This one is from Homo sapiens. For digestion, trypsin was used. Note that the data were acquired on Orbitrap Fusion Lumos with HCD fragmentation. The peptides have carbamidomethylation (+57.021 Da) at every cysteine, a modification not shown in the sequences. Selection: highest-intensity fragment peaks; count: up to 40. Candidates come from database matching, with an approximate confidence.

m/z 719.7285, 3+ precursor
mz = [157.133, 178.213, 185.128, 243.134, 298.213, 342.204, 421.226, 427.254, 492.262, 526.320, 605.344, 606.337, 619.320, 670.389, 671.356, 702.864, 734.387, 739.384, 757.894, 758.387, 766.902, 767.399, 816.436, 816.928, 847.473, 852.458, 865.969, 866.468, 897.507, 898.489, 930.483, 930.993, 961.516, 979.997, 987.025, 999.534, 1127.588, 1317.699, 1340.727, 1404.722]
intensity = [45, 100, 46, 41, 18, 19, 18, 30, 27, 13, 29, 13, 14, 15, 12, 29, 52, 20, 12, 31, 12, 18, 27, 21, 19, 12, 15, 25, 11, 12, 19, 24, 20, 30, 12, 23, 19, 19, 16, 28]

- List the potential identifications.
  ALLEVVQSGGK[+114.0429]NIELAVM[+15.9949]R (prob. 99%)

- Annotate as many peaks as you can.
  421.226 = y3, 492.262 = y4, 605.344 = y5, 734.387 = y6, 847.473 = y7, 961.516 = y8, 1317.699 = y11, 1404.722 = y12, 702.864 = y12^2+, 766.902 = y13^2+, 816.436 = y14^2+, 865.969 = y15^2+, 930.483 = y16^2+, 987.025 = y17^2+, 185.128 = b2, 298.213 = b3, 427.254 = b4, 526.320 = b5, 897.507 = b9, 670.389 = y6-CH4SO, 1340.727 = y12-CH4SO, 757.894 = y13-H2O^2+, 758.387 = y13-NH3^2+, 898.489 = y16-CH4SO^2+, 157.133 = a2, 243.134 = LE internal, 342.204 = LEV internal, 767.399 = y13^2+ iso1, 866.468 = y15^2+ iso1, 930.993 = y16^2+ iso1

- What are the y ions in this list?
  y3, y4, y5, y6, y7, y8, y11, y12, y13, y14, y15, y16 and y17.

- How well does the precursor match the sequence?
  Referenced to the computed m/z of 719.7281, the error is +0.6 ppm.

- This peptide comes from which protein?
  Proteasome subunit alpha type-7 (PSMA7, O14818), residues 194 to 212.